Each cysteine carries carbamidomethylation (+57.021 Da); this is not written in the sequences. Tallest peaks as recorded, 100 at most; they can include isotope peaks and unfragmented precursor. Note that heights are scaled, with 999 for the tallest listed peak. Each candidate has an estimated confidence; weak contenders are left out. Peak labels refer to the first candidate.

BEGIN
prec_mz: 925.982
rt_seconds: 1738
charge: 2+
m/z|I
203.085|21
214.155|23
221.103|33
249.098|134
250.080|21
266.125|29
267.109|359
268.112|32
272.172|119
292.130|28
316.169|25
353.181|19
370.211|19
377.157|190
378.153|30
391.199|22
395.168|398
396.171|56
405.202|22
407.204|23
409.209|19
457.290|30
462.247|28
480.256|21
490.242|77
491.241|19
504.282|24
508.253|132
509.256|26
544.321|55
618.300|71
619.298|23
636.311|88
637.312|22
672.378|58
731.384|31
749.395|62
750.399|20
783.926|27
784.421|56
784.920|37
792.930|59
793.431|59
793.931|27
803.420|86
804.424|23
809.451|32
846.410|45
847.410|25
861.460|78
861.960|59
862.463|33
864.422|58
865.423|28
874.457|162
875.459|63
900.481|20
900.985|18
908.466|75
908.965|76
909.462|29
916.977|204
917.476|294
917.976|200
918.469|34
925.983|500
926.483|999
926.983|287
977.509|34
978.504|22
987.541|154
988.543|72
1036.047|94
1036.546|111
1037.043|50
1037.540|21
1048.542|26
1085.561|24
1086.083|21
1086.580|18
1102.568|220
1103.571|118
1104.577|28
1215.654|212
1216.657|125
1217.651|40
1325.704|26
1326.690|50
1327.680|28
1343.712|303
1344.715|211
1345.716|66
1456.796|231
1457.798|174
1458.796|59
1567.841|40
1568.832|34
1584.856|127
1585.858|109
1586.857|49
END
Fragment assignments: y2 +PR 272.172 | y4 +GK 457.290 | y5 +S 544.321 | y6 +Q 672.378 | y7 +M 803.420 | y8 +A 874.457 | y9 +I 987.541 | y10 +D 1102.568 | y11 +L 1215.654 | y12 +Q 1343.712 | y13 +I 1456.796 | y14 +Q 1584.856 | y14(2+) 792.930 | y15(2+) +H 861.460 | b2 +EH 267.109 | b3 +Q 395.168 | b4 +I 508.253 | b5 +Q 636.311 | b6 +L 749.395 | b7 +D 864.422 | b8 +I 977.509 | b9 +A 1048.542 | y12-H2O 1325.704 | y12-NH3 1326.690 | y14-NH3 1567.841 | y14-H2O(2+) 783.926 | y14-NH3(2+) 784.421 | b2-H2O 249.098 | b3-H2O 377.157 | b4-H2O 490.242 | b5-H2O 618.300 | b6-H2O 731.384 | b7-H2O 846.410 | b8-H2O(2+) 480.256 | precursor-H2O(2+) 916.977 | precursor-NH3(2+) 917.476 | precursor(2+) 925.983 | int. AM 203.085 | int. HQ 266.125 | int. IAM 316.169 | int. QIQ 370.211 | b2+i 268.112 | b3+i 396.171 | b4-H2O+i 491.241 | b4+i 509.256 | b5-H2O+i 619.298 | b5+i 637.312 | b6+i 750.399 | y14-NH3(2+)+i 784.920 | y14(2+)+i 793.431 | y14(2+)+2i 793.931 | y7+i 804.424 | b7-H2O+i 847.410 | y15(2+)+i 861.960 | y15(2+)+2i 862.463 | b7+i 865.423 | y8+i 875.459 | precursor-NH3(2+)+i 917.976 | precursor-NH3(2+)+2i 918.469 | precursor(2+)+i 926.483 | precursor(2+)+2i 926.983 | b8+i 978.504 | y9+i 988.543 | y10+i 1103.571 | y10+2i 1104.577 | y11+i 1216.657 | y11+2i 1217.651 | y12-NH3+i 1327.680 | y12+i 1344.715 | y12+2i 1345.716 | y13+i 1457.798 | y13+2i 1458.796 | y14-NH3+i 1568.832 | y14+i 1585.858 | y14+2i 1586.857
Sequence: EHQIQLDIAMQSGKPR - confident
Mods: none | Molecular formula: C78H131N25O25S | Intensity explained: 90% | Backbone bonds with an ion: 13 of 15

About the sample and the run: Sample organism: Photorhabdus laumondii. enzyme=trypsin. Instrument = Q Exactive.